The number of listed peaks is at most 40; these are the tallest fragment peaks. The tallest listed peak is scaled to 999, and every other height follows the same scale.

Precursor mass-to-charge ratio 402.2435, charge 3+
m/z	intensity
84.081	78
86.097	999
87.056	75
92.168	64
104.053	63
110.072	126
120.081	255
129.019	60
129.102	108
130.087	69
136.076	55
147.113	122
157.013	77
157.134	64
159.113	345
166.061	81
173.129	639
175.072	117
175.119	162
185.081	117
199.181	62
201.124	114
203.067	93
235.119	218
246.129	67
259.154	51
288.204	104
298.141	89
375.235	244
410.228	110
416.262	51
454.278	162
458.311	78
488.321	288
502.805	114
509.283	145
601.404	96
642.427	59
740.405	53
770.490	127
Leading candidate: SLPHQLLLQR, 99%
Modifications: none; Molecular formula: C54H93N17O14; Theoretical neutral mass: 1203.7088 Da; Mass error: -0.1 ppm; Bond coverage: 6 of 9; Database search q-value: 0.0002; Taxon: Mus musculus; Neutral mass: 1203.709 Da
What each peak is:
84.081	78	?
86.097	999	Imm-L/I
87.056	75	?
92.168	64	?
104.053	63	?
110.072	126	Imm-H
120.081	255	?
129.019	60	?
129.102	108	?
130.087	69	?
136.076	55	?
147.113	122	?
157.013	77	?
157.134	64	?
159.113	345	?
166.061	81	?
173.129	639	a2
175.072	117	?
175.119	162	y1
185.081	117	?
199.181	62	?
201.124	114	b2
203.067	93	?
235.119	218	int(PH)
246.129	67	?
259.154	51	?
288.204	104	?
298.141	89	?
375.235	244	?
410.228	110	?
416.262	51	y3
454.278	162	y7^2+
458.311	78	?
488.321	288	?
502.805	114	y8^2+
509.283	145	?
601.404	96	?
642.427	59	y5
740.405	53	?
770.490	127	y6

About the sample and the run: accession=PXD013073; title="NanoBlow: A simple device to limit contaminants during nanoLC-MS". In terms of species, the sample is from Mus musculus. Cleavage enzyme: trypsin. Instrument and fragmentation method: Q Exactive, HCD.